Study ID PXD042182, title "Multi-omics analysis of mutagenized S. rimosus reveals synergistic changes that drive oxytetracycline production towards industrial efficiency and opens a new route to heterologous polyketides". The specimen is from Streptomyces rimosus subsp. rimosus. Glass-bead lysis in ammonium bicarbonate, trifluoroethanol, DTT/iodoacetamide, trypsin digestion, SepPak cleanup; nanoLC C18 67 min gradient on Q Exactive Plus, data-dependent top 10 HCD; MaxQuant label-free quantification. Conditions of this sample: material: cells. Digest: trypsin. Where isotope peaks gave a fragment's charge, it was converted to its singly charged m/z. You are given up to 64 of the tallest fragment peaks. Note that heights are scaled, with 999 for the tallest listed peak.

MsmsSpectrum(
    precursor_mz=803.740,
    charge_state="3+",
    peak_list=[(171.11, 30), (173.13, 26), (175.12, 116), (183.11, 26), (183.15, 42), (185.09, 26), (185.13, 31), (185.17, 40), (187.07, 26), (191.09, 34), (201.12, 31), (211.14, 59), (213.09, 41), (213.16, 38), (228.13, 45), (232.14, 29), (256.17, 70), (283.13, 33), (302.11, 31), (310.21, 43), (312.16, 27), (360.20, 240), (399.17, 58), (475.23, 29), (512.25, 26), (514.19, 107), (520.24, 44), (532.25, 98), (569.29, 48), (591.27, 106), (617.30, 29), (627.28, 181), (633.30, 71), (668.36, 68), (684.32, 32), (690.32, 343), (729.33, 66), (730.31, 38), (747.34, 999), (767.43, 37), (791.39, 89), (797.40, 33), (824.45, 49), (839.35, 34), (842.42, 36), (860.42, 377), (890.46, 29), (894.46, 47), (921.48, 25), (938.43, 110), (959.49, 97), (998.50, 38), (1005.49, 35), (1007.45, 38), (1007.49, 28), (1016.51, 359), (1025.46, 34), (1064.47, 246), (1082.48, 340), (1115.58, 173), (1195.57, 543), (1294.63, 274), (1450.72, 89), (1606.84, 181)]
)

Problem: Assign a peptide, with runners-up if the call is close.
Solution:
  DPWDLPDVSGLVVGVLGGTGDQGR, high

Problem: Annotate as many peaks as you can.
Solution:
747.34,y8
1195.57,b11
860.42,y9
1016.51,y11
690.32,y7
1082.48,b10
1294.63,b12
1064.47,b10-H2O
360.20,y3
627.28,b5
1115.58,y12
175.12,y1
938.43,b8
514.19,b4
532.25,y5
959.49,y10
1450.72,b14
633.30,y6
256.17,int VVG
729.33,y8-H2O
211.14,int LP
399.17,b3
569.29,int PDVSGL
228.13,int LGG
183.15,int LP-CO
213.09,b2
185.17,int LV-CO
998.50,y11-H2O
1007.45,b9-H2O
730.31,y8-NH3
213.16,int LV
842.42,y9-H2O
1025.46,b9
839.35,b7
302.11,int WD
171.11,int GL
232.14,y2
475.23,y4
312.16,int PDV
185.09,a2
512.25,int PWDL